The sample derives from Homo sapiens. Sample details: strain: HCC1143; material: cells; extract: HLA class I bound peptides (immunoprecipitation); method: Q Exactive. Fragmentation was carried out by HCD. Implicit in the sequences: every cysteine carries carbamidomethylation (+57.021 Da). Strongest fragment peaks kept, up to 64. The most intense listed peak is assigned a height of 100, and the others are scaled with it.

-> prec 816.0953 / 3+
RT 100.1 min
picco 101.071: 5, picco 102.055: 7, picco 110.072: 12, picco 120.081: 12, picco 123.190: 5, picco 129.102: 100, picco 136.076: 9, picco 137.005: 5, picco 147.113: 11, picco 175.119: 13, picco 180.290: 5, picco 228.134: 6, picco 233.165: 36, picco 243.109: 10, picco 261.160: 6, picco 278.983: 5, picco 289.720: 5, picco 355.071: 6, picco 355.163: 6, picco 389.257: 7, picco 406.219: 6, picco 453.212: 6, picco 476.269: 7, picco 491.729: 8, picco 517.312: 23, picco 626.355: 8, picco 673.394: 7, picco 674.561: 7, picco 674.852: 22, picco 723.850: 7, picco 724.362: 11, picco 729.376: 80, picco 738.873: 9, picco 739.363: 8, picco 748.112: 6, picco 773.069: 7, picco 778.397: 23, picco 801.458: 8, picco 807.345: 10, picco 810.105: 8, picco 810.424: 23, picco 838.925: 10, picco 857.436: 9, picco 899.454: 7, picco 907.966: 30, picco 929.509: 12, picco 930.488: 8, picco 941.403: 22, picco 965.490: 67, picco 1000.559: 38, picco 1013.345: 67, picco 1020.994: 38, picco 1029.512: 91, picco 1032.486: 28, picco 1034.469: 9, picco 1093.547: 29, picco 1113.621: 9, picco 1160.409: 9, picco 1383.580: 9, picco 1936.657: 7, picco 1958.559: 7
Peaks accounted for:
y(1) +R 175.119
y(5) 673.394
y(6) +Q 801.458
y(7) +Q 929.509
y(8) +A 1000.559
y(9) +L 1113.621
y(15)++ 857.436
y(16)++ +T 907.966
y(17)++ +D 965.490
y(18)++ +Q 1029.512
y(19)++ +K 1093.547
y(19)+++ 729.376
y(20)+++ +F 778.397
b(2) +LF 261.160
b(3) +K 389.257
b(4) +Q 517.312
y(16)-NH3++ 899.454
y(18)-NH3++ 1020.994
a(2) 233.165
parent-H2O+++ 810.105
parent-NH3+++ 810.424
Imm-Q 101.071
Imm-E 102.055
Imm-H 110.072
Imm-F 120.081
Top candidate: LFKQDTSSSTTHLAQQLKQER (99%)
Mods: none
Formula: C104H172N32O36
Calculated monoisotopic mass: 2445.2612 Da
Precursor error: +1.2 ppm
Share of listed intensity explained: 56%
Backbone bonds with an ion: 12 of 20
From protein: Anillin (ANLN, Q9NQW6)
Protein's organism: Homo sapiens
Observed mass: 2445.264 Da
Residues whose order the peaks leave open: S7-H12, L17-E20